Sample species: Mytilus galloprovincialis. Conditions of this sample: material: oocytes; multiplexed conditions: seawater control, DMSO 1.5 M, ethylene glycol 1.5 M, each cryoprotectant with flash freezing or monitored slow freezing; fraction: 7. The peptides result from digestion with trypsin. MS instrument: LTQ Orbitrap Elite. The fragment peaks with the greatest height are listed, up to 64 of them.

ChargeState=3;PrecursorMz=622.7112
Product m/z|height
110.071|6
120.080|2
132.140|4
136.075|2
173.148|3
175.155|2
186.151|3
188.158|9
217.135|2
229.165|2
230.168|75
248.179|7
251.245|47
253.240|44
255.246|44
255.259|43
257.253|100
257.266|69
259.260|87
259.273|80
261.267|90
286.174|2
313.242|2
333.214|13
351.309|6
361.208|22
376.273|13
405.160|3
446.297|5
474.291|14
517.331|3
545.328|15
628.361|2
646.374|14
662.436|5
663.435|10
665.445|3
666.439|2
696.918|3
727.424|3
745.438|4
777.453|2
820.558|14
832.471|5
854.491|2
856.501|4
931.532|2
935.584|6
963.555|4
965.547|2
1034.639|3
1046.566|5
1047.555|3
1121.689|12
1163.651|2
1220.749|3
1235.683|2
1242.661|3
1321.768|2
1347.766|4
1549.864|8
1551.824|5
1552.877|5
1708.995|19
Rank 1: [TMT6plex]-MLATVSVDSK[TMT6plex]K[TMT6plex]
Confidence: 99%
Calculated mass: 1865.1265 Da | Backbone bonds with an ion: 9 of 10 | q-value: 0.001 | Source protein: Vitellogenin domain-containing protein (MGAL_10B068583, A0A8B6DJL7) | Observed mass: 1865.112 Da | Cleavage: one end was not made by the enzyme | Order not shown by the fragments: S9-K10
Peak annotations: tag ion = 230.168, a1 = 333.214, b1 = 361.208, y1 = 376.273, a2 = 446.297, b2 = 474.291, a3 = 517.331, b3 = 545.328, b4-18 = 628.361, b4 = 646.374, y9^2+ = 696.918, b5-18 = 727.424, b5 = 745.438, y3 = 820.558, b6 = 832.471, b7 = 931.532, y4 = 935.584, b8 = 1046.566, y6 = 1121.689, y7 = 1220.749